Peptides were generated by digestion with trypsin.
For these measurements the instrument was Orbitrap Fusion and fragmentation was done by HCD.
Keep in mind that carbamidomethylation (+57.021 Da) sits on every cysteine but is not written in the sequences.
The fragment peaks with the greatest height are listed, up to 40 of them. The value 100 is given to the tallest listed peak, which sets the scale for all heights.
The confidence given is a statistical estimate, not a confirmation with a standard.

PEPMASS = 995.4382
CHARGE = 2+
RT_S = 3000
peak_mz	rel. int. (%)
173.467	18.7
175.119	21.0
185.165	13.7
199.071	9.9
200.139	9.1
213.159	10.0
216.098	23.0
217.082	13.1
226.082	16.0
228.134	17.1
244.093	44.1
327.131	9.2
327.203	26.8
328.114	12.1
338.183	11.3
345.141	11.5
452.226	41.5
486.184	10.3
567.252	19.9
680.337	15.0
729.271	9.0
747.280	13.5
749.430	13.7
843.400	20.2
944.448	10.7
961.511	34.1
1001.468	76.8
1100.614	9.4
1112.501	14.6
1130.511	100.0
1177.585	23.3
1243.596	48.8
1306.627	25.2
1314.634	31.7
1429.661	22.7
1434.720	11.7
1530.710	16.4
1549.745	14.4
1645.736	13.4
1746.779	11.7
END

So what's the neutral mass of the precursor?
Take the m/z, subtract 1.00728, multiply what remains by 2, and you get 1988.862 Da.

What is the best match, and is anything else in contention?
  NETDTDAIEGTYLDNYR [almost certain, 99%]

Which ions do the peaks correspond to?
- 175.119: y(1)
- 338.183: y(2)
- 452.226: y(3)
- 567.252: y(4)
- 680.337: y(5)
- 843.400: y(6)
- 944.448: y(7)
- 1001.468: y(8)
- 1130.511: y(9)
- 1243.596: y(10)
- 1314.634: y(11)
- 1429.661: y(12)
- 1530.710: y(13)
- 1645.736: y(14)
- 1746.779: y(15)
- 244.093: b(2)
- 345.141: b(3)
- 747.280: b(7)
- 1112.501: y(9)-H2O
- 226.082: b(2)-H2O
- 327.131: b(3)-H2O
- 328.114: b(3)-NH3
- 729.271: b(7)-H2O
- 216.098: a(2)
- 199.071: internal TD-H2O
- 217.082: internal TD

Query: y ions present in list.
y1, y2, y3, y4, y5, y6, y7, y8, y9, y10, y11, y12, y13, y14 and y15.

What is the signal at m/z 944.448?
At m/z 944.448 the ion is y(7), which denotes the last 7 residues (TYLDNYR), charge 1+.